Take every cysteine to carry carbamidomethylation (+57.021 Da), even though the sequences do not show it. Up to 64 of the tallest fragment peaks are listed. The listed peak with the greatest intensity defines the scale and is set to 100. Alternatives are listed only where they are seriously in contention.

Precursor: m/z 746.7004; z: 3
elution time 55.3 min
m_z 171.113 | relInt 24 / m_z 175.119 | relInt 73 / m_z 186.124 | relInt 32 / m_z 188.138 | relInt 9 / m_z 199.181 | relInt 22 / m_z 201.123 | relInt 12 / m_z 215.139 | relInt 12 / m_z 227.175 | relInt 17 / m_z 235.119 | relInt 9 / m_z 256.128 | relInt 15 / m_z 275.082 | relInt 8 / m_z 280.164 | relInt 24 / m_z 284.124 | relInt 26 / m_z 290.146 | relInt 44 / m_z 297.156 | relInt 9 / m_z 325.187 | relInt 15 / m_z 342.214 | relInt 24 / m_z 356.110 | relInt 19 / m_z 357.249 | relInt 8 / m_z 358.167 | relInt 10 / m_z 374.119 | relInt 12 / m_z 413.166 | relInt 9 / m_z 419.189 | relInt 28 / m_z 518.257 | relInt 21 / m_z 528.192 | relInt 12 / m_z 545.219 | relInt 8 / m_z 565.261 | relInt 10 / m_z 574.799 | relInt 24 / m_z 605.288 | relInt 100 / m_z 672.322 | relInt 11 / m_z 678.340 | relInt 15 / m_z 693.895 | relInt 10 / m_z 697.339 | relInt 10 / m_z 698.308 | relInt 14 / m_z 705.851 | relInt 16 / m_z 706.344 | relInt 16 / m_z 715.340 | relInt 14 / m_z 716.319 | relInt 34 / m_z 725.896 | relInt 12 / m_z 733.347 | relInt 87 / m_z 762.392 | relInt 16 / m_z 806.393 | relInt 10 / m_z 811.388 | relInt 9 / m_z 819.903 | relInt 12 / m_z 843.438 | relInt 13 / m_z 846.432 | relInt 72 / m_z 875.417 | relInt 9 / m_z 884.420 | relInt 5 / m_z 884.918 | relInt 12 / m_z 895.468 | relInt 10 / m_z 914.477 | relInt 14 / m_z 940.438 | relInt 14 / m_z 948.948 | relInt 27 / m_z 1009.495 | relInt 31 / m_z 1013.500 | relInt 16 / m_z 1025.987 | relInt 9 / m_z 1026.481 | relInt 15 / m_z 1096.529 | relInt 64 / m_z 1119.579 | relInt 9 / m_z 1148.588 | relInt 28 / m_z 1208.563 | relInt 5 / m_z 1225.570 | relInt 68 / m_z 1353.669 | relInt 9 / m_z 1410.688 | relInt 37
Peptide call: GIK[+43.0058]EEDIGKESYLQSVEDR
Posterior probability: 90%
Also possible: nothing close
Cleavages seen: 17 of 18
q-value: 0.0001
Taxon: Dreissena polymorpha
Precursor neutral mass: 2237.079 Da
Explained peaks: b2 171.113, y1 175.119, internal-GK 186.124, y2 290.146, b3-NH3 325.187, b3 342.214, internal-EED-H2O 356.110, b6^2+ 358.167, internal-EED 374.119, y3 419.189, y4 518.257, internal-K[+43.0058]EED 545.219, y5 605.288, y12-NH3^2+ 697.339, y12^2+ 705.851, y6-H2O 715.340, y6-NH3 716.319, y6 733.347, y13^2+ 762.392, b7-NH3 811.388, y14^2+ 819.903, y7 846.432, y15-H2O^2+ 875.417, y15^2+ 884.420, y16-NH3^2+ 940.438, y16^2+ 948.948, y8 1009.495, y17-NH3^2+ 1025.987, y17-NH3^2+ iso1 1026.481, y9 1096.529, y10 1225.570, y11 1353.669, y12 1410.688

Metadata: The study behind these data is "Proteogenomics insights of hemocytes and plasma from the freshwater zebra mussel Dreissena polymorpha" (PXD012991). Organism(s): Dreissena polymorpha. The digestion used trypsin. Acquisition instrument: Q Exactive.